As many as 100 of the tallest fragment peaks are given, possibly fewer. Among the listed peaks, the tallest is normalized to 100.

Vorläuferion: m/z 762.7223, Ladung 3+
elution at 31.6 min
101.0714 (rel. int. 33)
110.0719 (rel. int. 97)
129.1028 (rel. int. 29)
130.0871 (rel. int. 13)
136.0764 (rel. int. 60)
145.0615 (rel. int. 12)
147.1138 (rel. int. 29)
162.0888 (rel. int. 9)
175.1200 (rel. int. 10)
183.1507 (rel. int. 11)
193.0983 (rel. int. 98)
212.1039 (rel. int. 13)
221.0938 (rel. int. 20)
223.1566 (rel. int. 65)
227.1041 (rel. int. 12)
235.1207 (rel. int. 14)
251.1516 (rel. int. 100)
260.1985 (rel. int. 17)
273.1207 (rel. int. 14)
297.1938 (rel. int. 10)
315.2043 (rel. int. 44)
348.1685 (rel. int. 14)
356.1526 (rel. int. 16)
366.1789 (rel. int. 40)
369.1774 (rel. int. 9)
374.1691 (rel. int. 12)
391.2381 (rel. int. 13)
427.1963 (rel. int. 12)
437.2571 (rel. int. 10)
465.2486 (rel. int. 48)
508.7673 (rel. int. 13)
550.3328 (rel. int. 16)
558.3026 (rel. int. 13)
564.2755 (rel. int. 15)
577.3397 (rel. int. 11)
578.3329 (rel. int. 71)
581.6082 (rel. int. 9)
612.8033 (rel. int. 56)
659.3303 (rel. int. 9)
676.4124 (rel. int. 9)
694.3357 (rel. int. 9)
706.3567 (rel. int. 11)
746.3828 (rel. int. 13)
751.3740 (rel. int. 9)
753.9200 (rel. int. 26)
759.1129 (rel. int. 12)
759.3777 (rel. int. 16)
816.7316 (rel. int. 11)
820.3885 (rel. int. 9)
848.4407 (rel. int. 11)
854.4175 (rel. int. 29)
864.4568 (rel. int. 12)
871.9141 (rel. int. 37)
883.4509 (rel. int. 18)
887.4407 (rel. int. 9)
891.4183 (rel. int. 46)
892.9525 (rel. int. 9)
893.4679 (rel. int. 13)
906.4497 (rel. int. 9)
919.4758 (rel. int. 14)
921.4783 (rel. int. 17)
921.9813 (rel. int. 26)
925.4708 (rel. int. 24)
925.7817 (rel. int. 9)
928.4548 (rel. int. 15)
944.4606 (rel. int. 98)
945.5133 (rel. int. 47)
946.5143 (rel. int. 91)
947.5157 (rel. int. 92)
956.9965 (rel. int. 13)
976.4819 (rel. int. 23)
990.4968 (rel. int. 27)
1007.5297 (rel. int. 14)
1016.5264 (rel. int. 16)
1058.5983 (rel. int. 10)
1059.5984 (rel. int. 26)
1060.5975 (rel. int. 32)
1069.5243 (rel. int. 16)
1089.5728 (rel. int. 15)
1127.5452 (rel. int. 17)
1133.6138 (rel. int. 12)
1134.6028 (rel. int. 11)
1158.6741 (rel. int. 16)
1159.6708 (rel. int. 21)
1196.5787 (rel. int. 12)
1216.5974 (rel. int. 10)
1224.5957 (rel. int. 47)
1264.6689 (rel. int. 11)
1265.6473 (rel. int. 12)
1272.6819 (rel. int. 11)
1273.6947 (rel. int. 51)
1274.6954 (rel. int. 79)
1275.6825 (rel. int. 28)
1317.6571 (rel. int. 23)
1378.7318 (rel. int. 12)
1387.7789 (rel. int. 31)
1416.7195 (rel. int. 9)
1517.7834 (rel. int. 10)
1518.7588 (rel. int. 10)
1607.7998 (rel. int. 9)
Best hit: SGQTAGGPITVTFWHSMGGVPAK
Est. probability: 99%
Formula: C102H156N28O30S | Theoretical neutral mass: 2285.1263 Da | Precursor error: +8.2 ppm | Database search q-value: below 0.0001 | Protein: Bacterial extracellular solute-binding protein (DEACI_1310, A0A8S0XVX2) | Protein positions: 31-53 | Species: Acididesulfobacillus acetoxydans | Measured neutral mass: 2285.145 Da
Peak annotations: immonium Q = 101.07; immonium H = 110.07; y_1-18 = 129.10; y_1-17 = 130.09; b_2 = 145.06; y_1 = 147.11; b_3 = 273.12; y_3-18 = 297.19; y_3 = 315.20; b_4 = 374.17; b_5-18 = 427.20; y_12^2+ = 659.33; b_9-18 = 751.37; y_16^2+ = 864.46; y_9 = 883.45; y_18^2+ = 921.48; y_18^2+ iso1 = 921.98; y_19^2+ = 957.00; y_20^2+ = 1007.53; y_10 = 1069.52; y_11 = 1216.60; y_12 = 1317.66; y_13 = 1416.72
Another precursor seems to contribute: HLDVLPGDVSVMLK (2+, m/z 761.92): b_2 = 251.15; y_2 = 260.20; b_3 = 366.18; y_3 = 391.24; b_4 = 465.25; y_5 = 577.34; b_5 = 578.33; y_6 = 676.41; y_9 = 945.51; y_10 = 1058.60

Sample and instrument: The specimen is from Acididesulfobacillus acetoxydans. Sample details: strain: DSM 29876; material: cells; medium: anoxic basal medium with glycerol and yeast extract; time: mid-exponential phase; treatment: sulfate as electron acceptor (20 mM sulfate). Proteolysis was carried out with trypsin. Instrument = Orbitrap Exploris 480; fragmentation = HCD.